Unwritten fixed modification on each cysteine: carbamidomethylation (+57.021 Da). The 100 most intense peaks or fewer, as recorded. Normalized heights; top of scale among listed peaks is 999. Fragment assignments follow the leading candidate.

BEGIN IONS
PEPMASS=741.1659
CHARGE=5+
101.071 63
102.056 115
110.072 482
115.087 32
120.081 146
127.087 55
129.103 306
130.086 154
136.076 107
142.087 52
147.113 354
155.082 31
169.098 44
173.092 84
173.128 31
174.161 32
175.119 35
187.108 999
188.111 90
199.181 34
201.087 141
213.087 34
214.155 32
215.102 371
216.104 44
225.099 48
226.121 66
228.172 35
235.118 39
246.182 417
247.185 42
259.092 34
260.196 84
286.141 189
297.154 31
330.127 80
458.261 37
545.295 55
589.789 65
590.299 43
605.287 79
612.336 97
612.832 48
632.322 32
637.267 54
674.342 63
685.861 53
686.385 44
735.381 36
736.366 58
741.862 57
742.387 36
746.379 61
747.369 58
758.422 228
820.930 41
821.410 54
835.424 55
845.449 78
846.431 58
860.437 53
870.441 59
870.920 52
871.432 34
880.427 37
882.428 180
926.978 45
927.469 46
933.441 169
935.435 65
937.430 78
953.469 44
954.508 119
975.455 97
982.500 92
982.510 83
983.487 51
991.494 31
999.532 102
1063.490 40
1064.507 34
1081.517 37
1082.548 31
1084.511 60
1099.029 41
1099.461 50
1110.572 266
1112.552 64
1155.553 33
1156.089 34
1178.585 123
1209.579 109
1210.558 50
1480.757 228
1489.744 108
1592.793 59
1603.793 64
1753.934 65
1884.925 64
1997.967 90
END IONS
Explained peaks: y(1) +K = 147.113, y(2) +V = 246.182, y(4) +PD = 458.261, y(5) +S = 545.295, y(6) +E = 674.342, y(8) +HA = 882.428, y(9) +A = 953.469, y(10) +Q = 1081.517, y(11) +P = 1178.585, y(11) 2+ = 589.789, y(18) = 1884.925, y(19) +L = 1997.967, b(2) +DV = 215.102, b(3) +A = 286.141, y(1)-H2O = 129.103, y(1)-NH3 = 130.086, y(2)-H2O = 228.172, y(10)-NH3 = 1064.507, y(21)-NH3 2+ = 1099.029, y(22)-NH3 2+ = 1155.553, b(13)-NH3 2+ = 736.366, a(2) = 187.108, AE-CO internal = 173.092, AE internal = 201.087, PD internal = 213.087, PQ internal = 226.121, EE internal = 259.092, PQA internal = 297.154, AEE internal = 330.127, Q immonium = 101.071, E immonium = 102.056, H immonium = 110.072, Y immonium = 136.076, a(2) iso1 = 188.111, b(2) iso1 = 216.104, y(2) iso1 = 247.185
Best candidate: DVAEEISNYRPTIDTLHEQAGALPQAHAESPDVK, highly likely
Mods: none | Elemental formula: C159H249N45O57 | Explained intensity: 54% | Backbone bonds with an ion: 13 of 33 | Organism: Rattus norvegicus | Measured neutral mass: 3700.793 Da

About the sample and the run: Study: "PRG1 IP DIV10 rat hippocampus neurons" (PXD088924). organism=Rattus norvegicus. The sample: material: primary hippocampal neurons, immunoprecipitate; time: 10 days in vitro. The proteins were cleaved with trypsin. The instrument used was Q Exactive HF-X. These are deconvoluted peaks, so an ion of higher charge, the precursor included, can appear at its 1+ m/z.